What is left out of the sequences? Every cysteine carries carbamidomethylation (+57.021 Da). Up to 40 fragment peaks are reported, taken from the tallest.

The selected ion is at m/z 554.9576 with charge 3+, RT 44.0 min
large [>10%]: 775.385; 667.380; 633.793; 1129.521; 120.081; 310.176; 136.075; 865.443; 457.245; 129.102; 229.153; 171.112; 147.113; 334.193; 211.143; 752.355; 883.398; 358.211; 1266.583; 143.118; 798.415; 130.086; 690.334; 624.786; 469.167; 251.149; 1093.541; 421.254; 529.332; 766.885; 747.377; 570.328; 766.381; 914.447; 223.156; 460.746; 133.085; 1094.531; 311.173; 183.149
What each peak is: 120.081 (F immonium); 129.102 (y1-H2O); 130.086 (y1-NH3); 136.075 (Y immonium); 143.118 (a2); 147.113 (y1); 171.112 (b2); 183.149 (internal-PL-CO); 211.143 (internal-PL); 223.156 (internal-IH-CO); 251.149 (internal-IH); 310.176 (y2); 334.193 (y5²⁺); 358.211 (internal-PLF); 421.254 (internal-GLIH); 457.245 (y3); 469.167 (internal-HSED); 570.328 (y4); 624.786 (y10-H2O²⁺); 633.793 (y10²⁺); 667.380 (y5); 690.334 (y11²⁺); 766.381 (y13-H2O²⁺); 766.885 (y13-NH3²⁺); 775.385 (y13²⁺); 798.415 (y6); 865.443 (b8); 1093.541 (b10); 1129.521 (y9); 1266.583 (y10)
Ranking:
  LGLIHSEDMPLFYK - 99%
PTMs: none
Elemental formula: C78H119N17O21S
Mass error: +1.4 ppm
Matched intensity: 86%
Bonds covered: 11 of 13
Precursor neutral mass: 1661.851 Da
Order not fixed by the main ion series: S6-D8

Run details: Source organism: Nezara viridula. The sample: material: salivary glands; sex and stage: mature female; extract: soluble protein extract, trypsin digest. Digested with trypsin. Data acquired on Q Exactive Plus.